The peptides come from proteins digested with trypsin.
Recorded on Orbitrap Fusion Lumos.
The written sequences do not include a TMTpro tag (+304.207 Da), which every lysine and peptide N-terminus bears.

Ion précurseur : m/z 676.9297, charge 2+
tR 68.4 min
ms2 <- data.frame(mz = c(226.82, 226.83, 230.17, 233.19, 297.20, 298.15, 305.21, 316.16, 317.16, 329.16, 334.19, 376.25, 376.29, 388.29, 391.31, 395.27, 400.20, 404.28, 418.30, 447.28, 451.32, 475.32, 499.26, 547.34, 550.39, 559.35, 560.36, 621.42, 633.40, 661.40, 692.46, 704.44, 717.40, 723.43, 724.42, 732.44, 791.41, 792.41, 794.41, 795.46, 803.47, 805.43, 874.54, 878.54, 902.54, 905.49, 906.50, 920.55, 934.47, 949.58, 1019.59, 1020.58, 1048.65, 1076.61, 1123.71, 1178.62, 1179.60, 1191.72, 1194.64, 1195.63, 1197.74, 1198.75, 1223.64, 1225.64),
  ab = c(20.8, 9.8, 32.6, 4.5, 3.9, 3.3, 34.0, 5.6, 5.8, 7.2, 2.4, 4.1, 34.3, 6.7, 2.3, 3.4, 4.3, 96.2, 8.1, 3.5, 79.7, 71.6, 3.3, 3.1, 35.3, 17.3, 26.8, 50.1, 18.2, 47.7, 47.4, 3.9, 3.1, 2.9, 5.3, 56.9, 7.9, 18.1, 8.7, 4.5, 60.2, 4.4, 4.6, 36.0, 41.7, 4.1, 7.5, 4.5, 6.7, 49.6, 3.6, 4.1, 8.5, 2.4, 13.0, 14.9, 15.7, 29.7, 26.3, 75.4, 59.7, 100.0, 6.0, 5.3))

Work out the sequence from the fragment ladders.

Precursor neutral mass is 1351.845 Da (m/z 676.9297, charge state 2+).

y ions: C-terminus first, starting mass water plus a proton (19.018):
y1 451.32: +432.30 = K(+304.21)
y2 550.39: +99.07 = V
y3 621.42: +71.03 = A
y4 692.46: +71.04 = A
y5 878.54: +186.08 = W
y6 949.58: +71.04 = A
Subtracting the last y ion from MH+: 403.27 = V with the terminal +304.21

b ions: N-terminus first, starting mass one proton (1.007):
b1 404.28: +403.27 = V with the terminal +304.21
b2 475.32: +71.04 = A
b3 661.40: +186.08 = W
b4 732.44: +71.04 = A
b5 803.47: +71.03 = A
b6 902.54: +99.07 = V
MH+ - H2O - last b ion: 432.30 = K(+304.21)

The peptide in the match is VAWAAVK, at 1351.847 Da by calculation.

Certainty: secure
Ion assignments:
ion	m/z
y1	451.32
y2	550.39
y3	621.42
y4	692.46
y5	878.54
y6	949.58
b1	404.28
b2	475.32
b3	661.40
b4	732.44
b5	803.47
b6	902.54
a1	376.29
a3	633.40
a4	704.44
a6	874.54
int(AWA)	329.16
int(AWAA)	400.20
cleaved tag	305.21